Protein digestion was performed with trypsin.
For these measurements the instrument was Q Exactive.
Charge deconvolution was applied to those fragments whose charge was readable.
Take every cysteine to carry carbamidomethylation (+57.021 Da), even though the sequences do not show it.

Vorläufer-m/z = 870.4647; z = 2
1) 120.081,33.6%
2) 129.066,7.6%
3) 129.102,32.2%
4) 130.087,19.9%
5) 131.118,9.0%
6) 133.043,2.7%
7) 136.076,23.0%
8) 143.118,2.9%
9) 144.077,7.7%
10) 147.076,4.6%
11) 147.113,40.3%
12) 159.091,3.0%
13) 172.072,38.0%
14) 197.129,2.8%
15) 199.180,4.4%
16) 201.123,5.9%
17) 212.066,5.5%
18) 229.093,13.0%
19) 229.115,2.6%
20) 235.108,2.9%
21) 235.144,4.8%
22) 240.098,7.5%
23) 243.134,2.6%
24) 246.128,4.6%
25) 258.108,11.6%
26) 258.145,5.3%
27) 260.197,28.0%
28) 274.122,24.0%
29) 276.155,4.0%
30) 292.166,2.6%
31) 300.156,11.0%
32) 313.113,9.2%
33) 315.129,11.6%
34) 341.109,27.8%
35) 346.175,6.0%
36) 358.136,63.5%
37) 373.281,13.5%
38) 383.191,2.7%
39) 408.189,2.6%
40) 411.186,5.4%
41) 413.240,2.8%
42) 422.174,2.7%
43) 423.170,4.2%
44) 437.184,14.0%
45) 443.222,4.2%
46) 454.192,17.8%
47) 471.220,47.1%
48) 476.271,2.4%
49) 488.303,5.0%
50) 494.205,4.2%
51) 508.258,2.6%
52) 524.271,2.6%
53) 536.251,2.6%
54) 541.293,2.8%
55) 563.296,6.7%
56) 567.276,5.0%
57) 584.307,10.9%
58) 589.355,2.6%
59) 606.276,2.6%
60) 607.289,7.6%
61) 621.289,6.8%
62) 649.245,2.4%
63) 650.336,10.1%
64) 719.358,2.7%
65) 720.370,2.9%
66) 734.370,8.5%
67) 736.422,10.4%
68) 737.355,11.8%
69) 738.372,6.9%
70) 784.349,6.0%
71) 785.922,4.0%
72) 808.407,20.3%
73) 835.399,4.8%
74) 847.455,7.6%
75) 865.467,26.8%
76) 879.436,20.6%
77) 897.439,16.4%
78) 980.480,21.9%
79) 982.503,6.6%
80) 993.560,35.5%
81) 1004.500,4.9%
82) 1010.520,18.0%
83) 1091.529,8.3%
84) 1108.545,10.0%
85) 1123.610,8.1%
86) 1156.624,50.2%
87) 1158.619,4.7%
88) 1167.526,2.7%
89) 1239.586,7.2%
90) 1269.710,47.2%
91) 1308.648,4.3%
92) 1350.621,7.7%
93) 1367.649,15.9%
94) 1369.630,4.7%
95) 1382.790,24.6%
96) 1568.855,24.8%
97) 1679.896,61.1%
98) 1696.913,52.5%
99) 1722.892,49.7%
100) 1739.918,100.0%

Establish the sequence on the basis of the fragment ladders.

The precursor ion (m/z 870.4647, charge 2+) has a neutral mass of 1738.915 Da.

The y-ion series, read from the C-terminus, with a start of 19.018 (water plus a proton):
y1 147.113: +128.095 = K
y2 260.197: +113.084 = L/I
y3 373.281: +113.084 = L/I
y4 488.303: +115.022 = D
y5 589.355: +101.052 = T
y6 736.422: +147.067 = F
y7 865.467: +129.045 = E
y8 993.560: +128.093 = K
y9 1156.624: +163.064 = Y
y10 1269.710: +113.086 = L/I
y11 1382.790: +113.080 = L/I
y? 1568.855: +186.065 = a gap, perhaps W, or A + D, or E + G
The whole peptide (MH+) lies 171.07 above the last y ion, matching a gap, perhaps G + N

Here is the b series, read from the N-terminus and starting from a proton (1.007):
b? 172.072: +171.065 = a gap, perhaps G + N
b? 229.093: +57.021 = G
b? 358.136: +129.043 = E
b? 471.220: +113.084 = L/I
b? 584.307: +113.087 = L/I
b? 1004.500: +420.193 = residues left unassigned
b? 1367.649: +363.149 = residues left unassigned
From the last b ion up to MH+ less water: 354.26 = residues left unassigned

Together the steps give [gap 171.065]GELLYKEFTDLLK, with each open stretch written as its mass. Mass does not tell L from I, so L stands for either.

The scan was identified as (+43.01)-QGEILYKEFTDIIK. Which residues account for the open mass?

- (+43.01)-Q: calculated 171.064, observed 171.065
The peptide's calculated mass is 1738.914 Da.

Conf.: good, 90%
Matched peaks:
immonium F	120.081
y1-H2O	129.102
y1-NH3	130.087
immonium Y	136.076
a1	144.077
y1	147.113
b1	172.072
b2-NH3	212.066
b2	229.093
internal EI	243.134
internal KE	258.145
y2	260.197
internal YK	292.166
internal GEI	300.156
b3-NH3	341.109
b3	358.136
y3	373.281
internal GEIL	413.240
a4	443.222
b4-NH3	454.192
b4	471.220
y4	488.303
b5-NH3	567.276
b5	584.307
y5	589.355
y6	736.422
y7-H2O	847.455
y7	865.467
y8	993.560
b8	1004.500
y9	1156.624
y10	1269.710
b11-NH3	1350.621
b11	1367.649
y11	1382.790
y13	1568.855
prec	1739.918